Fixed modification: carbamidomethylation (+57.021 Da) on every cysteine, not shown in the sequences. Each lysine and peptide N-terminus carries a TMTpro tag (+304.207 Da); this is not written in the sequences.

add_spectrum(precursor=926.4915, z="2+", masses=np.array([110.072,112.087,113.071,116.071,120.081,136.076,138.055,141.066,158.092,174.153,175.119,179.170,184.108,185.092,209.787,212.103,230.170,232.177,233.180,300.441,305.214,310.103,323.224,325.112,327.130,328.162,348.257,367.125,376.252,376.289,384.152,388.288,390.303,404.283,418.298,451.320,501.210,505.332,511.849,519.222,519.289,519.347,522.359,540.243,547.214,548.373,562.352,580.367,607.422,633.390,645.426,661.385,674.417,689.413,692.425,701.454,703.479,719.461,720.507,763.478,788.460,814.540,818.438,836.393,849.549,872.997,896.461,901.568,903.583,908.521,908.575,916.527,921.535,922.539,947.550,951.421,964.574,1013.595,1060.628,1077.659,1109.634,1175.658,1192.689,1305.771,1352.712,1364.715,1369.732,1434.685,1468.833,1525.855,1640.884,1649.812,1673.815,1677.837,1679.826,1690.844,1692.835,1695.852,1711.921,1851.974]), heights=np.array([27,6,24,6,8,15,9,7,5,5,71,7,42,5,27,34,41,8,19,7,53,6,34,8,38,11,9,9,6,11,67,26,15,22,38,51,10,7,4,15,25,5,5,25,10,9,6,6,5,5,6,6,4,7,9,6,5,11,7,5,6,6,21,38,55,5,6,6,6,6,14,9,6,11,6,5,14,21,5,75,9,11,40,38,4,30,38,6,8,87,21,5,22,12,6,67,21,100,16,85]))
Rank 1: ISPVLSN[+0.9840]AMDVGSTR, favoured
Measured neutral mass: 1850.968 Da
Ions assigned: 112.087 imm(R-NH3), 158.092 y1-NH3, 175.119 y1, 305.214 intact tag, 390.303 a1, 418.298 b1, 505.332 b2, 519.289 y5, 701.454 b4, 814.540 b5, 836.393 y8, 901.568 b6, 951.421 y9, 1434.685 y14, 1851.974 p

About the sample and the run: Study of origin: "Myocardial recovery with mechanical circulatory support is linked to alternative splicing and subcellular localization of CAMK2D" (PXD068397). Sample species: Homo sapiens. Digestion protease: trypsin. Note that the instrument was Q Exactive HF-X. Where isotope peaks gave a fragment's charge, it was converted to its singly charged m/z.